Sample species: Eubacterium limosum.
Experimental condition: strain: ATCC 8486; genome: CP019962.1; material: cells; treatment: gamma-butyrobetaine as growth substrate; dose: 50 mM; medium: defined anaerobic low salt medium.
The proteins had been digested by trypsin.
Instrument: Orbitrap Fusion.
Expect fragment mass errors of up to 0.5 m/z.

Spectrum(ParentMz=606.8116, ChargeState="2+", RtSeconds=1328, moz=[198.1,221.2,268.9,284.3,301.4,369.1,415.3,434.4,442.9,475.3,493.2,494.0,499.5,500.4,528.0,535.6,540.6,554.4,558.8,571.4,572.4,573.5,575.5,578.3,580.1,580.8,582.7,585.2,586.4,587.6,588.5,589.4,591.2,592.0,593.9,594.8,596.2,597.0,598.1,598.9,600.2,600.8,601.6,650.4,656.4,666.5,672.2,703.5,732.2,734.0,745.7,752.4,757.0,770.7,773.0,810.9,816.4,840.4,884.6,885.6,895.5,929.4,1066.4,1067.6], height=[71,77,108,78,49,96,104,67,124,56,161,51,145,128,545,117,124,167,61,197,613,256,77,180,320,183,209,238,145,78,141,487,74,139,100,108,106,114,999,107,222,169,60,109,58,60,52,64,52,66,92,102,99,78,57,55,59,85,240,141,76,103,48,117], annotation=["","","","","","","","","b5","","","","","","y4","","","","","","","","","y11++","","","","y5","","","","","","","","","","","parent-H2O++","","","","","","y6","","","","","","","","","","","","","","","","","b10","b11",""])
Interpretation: GTGLNNAGLMHK
Probability correct: 99%
Elemental formula: C50H85N17O16S
Precursor mass error: +0.5 ppm
Matched intensity: 24%
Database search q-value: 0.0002
Neutral mass: 1211.609 Da